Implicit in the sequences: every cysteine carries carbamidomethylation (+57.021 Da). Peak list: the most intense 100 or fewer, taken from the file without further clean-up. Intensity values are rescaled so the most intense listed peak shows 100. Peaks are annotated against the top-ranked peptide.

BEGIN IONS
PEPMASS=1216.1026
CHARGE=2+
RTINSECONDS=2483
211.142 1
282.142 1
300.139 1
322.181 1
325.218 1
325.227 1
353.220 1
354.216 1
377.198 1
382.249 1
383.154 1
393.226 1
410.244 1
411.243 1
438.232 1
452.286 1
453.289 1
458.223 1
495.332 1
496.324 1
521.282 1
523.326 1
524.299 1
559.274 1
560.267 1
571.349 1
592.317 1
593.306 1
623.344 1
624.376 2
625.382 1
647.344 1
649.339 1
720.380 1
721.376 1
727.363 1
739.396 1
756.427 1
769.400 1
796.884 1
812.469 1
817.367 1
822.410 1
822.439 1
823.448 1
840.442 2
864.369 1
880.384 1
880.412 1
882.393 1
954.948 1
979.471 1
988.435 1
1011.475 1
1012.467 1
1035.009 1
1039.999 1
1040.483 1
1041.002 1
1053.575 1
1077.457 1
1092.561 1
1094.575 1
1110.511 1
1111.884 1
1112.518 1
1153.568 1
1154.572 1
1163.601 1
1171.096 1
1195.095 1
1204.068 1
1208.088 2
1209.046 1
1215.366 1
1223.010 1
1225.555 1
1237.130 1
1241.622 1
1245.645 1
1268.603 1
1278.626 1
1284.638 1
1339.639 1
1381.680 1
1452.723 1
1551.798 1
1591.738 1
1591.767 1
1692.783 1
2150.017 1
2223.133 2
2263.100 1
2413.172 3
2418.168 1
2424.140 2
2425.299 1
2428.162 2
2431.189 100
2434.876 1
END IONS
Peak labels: 393.226 [y3]; 521.282 [y5]; 592.317 [y6]; 649.339 [y7]; 720.380 [y8]; 880.412 [y9]; 979.471 [y10]; 1092.561 [y11]; 1163.601 [y12]; 1278.626 [y13]; 1591.767 [y16]; 1692.783 [y17]; 954.948 [y19^2+]; 1011.475 [y20^2+]; 1039.999 [y21^2+]; 2150.017 [y22]; 2263.100 [y23]; 353.220 [b4]; 410.244 [b5]; 523.326 [b6]; 624.376 [b7]; 739.396 [b8]; 840.442 [b9]; 1153.568 [b12]; 1268.603 [b13]; 1339.639 [b14]; 1452.723 [b15]; 1551.798 [b16]; 822.439 [b9-18]; 325.227 [a4]; 382.249 [a5]; 495.332 [a6]; 2431.189 [precursor]; 625.382 [b7 13C]; 721.376 [y8 13C]; 1154.572 [b12 13C]
Rank 1: APLAGLTDTPTDDALVCAGAGAAFR, 60%; another sequence or form, 40%
Precursor neutral mass: 2430.191 Da

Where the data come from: Taxonomy: Caulobacter vibrioides NA1000. Sample conditions: strain: NA1000; material: whole cells. The proteins were cleaved with trypsin. Mass spectrometer used: timsTOF Pro.